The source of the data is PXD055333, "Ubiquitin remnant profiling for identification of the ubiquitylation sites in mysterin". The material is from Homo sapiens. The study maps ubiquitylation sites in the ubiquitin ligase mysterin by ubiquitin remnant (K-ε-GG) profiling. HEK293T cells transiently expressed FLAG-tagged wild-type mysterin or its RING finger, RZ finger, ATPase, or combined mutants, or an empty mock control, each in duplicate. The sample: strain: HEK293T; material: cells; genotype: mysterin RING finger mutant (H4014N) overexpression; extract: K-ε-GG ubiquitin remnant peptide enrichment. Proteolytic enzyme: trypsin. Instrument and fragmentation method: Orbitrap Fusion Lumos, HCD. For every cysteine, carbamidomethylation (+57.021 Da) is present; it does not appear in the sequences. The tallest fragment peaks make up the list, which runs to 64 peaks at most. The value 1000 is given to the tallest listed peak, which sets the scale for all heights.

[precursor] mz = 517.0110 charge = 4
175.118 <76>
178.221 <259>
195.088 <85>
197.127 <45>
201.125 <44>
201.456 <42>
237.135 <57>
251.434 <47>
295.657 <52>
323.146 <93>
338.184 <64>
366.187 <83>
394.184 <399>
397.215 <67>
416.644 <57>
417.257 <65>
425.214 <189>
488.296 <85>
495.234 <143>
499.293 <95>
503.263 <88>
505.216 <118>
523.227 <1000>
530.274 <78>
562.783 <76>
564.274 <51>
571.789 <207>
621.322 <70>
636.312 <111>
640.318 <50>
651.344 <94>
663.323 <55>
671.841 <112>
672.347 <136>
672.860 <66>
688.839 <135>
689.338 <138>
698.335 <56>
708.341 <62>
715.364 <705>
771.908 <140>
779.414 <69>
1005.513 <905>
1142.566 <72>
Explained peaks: 175.118 (y1) | 417.257 (y2) | 488.296 (y3) | 779.414 (y5) | 1005.513 (y7) | 503.263 (y7^2) | 1142.566 (y8) | 571.789 (y8^2) | 621.322 (y9^2) | 671.841 (y10^2) | 715.364 (y11^2) | 771.908 (y12^2) | 195.088 (b2) | 323.146 (b4) | 394.184 (b5) | 523.227 (b6) | 636.312 (b7) | 562.783 (y8-H2O^2) | 663.323 (y10-NH3^2) | 505.216 (b6-H2O) | 366.187 (a5) | 495.234 (a6) | 201.125 (internal IS) | 237.135 (internal VH) | 338.184 (internal TVH) | 425.214 (internal STVH) | 672.347 (y10^2 isotope)
Best hit: HGAGAEISTVHPEQYAK[+114.0429]R, probability 0.99
Modified residues: a diglycine remnant of ubiquitin on K17
Molecular formula: C88H137N29O29
Calculated monoisotopic mass: 2064.0137 Da
Error: +0.6 ppm
Bond coverage: 13 of 17
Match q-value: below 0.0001
Protein match: Phosphatidylinositol 5-phosphate 4-kinase type-2 gamma (PIP4K2C, Q8TBX8)
Protein's organism: Homo sapiens
Observed mass: 2064.015 Da